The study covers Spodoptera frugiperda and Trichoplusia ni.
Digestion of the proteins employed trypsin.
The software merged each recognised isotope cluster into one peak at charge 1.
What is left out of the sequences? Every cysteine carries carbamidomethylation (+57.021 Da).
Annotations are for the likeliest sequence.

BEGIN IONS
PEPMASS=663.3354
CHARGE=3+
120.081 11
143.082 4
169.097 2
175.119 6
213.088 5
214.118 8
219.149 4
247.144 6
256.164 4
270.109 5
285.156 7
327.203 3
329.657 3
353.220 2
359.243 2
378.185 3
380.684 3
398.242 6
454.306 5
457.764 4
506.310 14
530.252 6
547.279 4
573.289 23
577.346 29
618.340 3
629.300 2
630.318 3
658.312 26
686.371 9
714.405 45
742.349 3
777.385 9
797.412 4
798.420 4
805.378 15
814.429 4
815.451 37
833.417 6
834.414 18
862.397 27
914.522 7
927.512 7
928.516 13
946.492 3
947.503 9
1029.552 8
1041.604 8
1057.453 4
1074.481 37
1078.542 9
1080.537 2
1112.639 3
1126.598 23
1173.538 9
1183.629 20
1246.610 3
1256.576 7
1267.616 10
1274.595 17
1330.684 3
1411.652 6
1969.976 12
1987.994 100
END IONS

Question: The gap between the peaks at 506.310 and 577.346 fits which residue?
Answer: The separation is 71.036, consistent with alanine (A) at residue mass 71.037.

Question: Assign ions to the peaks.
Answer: {"y1": 175.119, "y3": 359.243, "y4": 506.310, "y5": 577.346, "y6": 714.405, "y7": 815.451, "y8": 914.522, "y8^2": 457.764, "y9": 1029.552, "y10": 1126.598, "y11": 1183.629, "y12": 1330.684, "b5": 530.252, "b6": 658.312, "b6^2": 329.657, "b7": 805.378, "b8": 862.397, "b10": 1074.481, "b11": 1173.538, "b12": 1274.595, "b13": 1411.652, "y7-NH3": 798.420, "b10-NH3": 1057.453, "b12-H2O": 1256.576, "a6": 630.318, "a7": 777.385, "p": 1987.994, "internal PD": 213.088, "internal GVG": 214.118, "internal GPD": 270.109, "Imm-F": 120.081}

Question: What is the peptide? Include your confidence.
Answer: RGVGCQFGPDVTHAFLAR
Match confidence: almost certain

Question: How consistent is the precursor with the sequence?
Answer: From the calculated m/z, 663.3355, an error of -0.1 ppm follows.